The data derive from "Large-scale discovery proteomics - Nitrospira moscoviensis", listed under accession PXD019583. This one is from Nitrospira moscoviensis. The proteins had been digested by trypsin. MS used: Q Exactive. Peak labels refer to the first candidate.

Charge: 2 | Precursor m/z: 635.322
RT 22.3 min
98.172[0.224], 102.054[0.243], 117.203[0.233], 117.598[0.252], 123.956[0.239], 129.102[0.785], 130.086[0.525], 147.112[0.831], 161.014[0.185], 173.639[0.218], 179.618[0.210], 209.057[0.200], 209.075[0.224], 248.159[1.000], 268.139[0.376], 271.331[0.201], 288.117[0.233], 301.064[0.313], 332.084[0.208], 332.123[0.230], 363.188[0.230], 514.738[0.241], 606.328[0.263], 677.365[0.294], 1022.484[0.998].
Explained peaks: 147.112 is y1 +K, 248.159 is y2 +T, 363.188 is y3 +D, 268.139 is b2 +[Gln->pyro-Glu]-QR, 606.328 is b6, 677.365 is b7 +A, 1022.484 is b10 +TED, 129.102 is y1-H2O, 130.086 is y1-NH3, 102.054 is immonium E
Peptide call: [Gln->pyro-Glu]-QRAPAVATEDTK
Est. probability: 99%
Other candidates: n/a
Mods: cyclisation to pyroglutamate on the N-terminus; Calculated mass: 1268.6361 Da; Share of listed intensity explained: 62%; Bonds covered: 6 of 11; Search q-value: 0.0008; Residues the ladder does not order: Q1-R2, A3-V6, T8-E9